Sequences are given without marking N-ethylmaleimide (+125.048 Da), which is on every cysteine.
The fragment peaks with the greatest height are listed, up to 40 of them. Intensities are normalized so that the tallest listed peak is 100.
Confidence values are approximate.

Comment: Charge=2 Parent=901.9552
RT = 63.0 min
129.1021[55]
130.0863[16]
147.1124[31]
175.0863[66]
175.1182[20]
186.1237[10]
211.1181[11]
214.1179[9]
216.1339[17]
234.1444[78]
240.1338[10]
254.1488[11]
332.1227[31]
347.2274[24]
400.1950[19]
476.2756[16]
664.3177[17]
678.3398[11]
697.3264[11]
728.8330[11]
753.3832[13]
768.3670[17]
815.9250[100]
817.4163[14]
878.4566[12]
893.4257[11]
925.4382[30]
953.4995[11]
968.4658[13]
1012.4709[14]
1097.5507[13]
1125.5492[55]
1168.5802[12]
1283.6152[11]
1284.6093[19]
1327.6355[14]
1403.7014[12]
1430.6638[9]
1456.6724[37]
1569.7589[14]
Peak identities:
147.1124 y(1) +K
234.1444 y(2) +S
347.2274 y(3) +I
476.2756 y(4) +E
678.3398 y(5) +W[+15.9949]
878.4566 y(7) +SL
1403.7014 y(12)
815.9250 y(14)++ +AR
400.1950 b(4)
697.3264 b(7) +PAE
925.4382 b(9) +ID
1012.4709 b(10) +S
1125.5492 b(11) +L
1327.6355 b(12) +W[+15.9949]
664.3177 b(12)++
1456.6724 b(13) +E
728.8330 b(13)++
1569.7589 b(14) +I
129.1021 y(1)-H2O
130.0863 y(1)-NH3
216.1339 y(2)-H2O
893.4257 prec-NH3++
332.1227 internal-W[+15.9949]E
Peptide matches: {"GDARPAEIDSLW[+15.9949]EISK": "90%"}
Mods: oxidation on W12 | Mass error: +6.2 ppm | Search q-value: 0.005 | Source protein: NADH dehydrogenase [ubiquinone] flavoprotein 1, mitochondrial (Ndufv1, A0A8I6ALF5) | Residues whose order the peaks leave open: G1-D2, A3-R4, P5-E7, I8-D9

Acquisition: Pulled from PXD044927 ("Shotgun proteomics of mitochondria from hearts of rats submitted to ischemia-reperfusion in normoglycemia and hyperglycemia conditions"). The biological material was derived from Rattus norvegicus. Experimental condition: material: cardiac mitochondria; treatment: ex vivo ischemia-reperfusion; medium: hyperglycemic Krebs-Henseleit buffer. Digestion enzyme: trypsin. MS used: Q Exactive HF.